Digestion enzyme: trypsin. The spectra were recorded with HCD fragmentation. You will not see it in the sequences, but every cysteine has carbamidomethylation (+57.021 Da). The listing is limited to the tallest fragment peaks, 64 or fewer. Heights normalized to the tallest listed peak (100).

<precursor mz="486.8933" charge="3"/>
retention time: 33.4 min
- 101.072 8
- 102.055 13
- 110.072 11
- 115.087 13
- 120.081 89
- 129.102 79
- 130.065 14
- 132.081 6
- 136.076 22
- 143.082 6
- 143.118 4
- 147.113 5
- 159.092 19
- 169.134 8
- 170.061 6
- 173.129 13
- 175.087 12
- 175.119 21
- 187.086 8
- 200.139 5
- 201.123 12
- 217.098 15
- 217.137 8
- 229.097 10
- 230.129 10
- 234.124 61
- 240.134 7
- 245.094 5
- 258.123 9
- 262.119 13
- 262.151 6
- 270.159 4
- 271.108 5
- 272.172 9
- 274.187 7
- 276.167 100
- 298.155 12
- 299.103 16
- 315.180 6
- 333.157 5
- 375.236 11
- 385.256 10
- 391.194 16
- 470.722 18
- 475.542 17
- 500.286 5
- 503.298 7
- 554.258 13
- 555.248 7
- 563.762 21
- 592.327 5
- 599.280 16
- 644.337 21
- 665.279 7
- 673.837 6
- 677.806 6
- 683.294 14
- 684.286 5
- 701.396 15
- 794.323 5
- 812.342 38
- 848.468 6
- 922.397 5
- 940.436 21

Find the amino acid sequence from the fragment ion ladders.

In neutral form, the 3+ precursor at m/z 486.8933 has a mass of 1457.658 Da.

y ladder (C-terminus first), start = water + proton (19.018):
y1 175.119: +156.101 = R
y2 276.167: +101.048 = T
y3 391.194: +115.027 = D
y4 554.258: +163.064 = Y
y5 683.294: +129.036 = E
y6 812.342: +129.048 = E
y7 940.436: +128.094 = K
Taking the last y ion from MH+ leaves 518.23 = a gap, left open

b series from the N-terminal end, starting value H+ (1.007):
b2 262.119: +261.112 = possibly F + N
b3 333.157: +71.038 = A

The complement of y 940.436 lies 186.08 from b 333.157: W

Putting the steps together: [261.112]AWKEEYDTR. This is not a full sequence.

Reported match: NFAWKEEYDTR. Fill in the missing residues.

261.112 Da is NF, whose residues add up to 261.111.
The whole peptide comes to 1457.658 Da, against 1457.658 measured.

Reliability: high, 99%
Explained peaks: 102.055 (imm. E), 120.081 (imm. F), 136.076 (imm. Y), 159.092 (imm. W), 175.119 (y1+), 230.129 (internal AW-CO), 234.124 (a2+), 245.094 (b2-NH3+), 258.123 (internal AW), 262.119 (b2+), 276.167 (y2+), 315.180 (internal WK), 333.157 (b3+), 391.194 (y3+), 470.722 (y7++), 554.258 (y4+), 555.248 (y8-NH3++), 563.762 (y8++), 599.280 (y9++), 683.294 (y5+), 812.342 (y6+), 940.436 (y7+)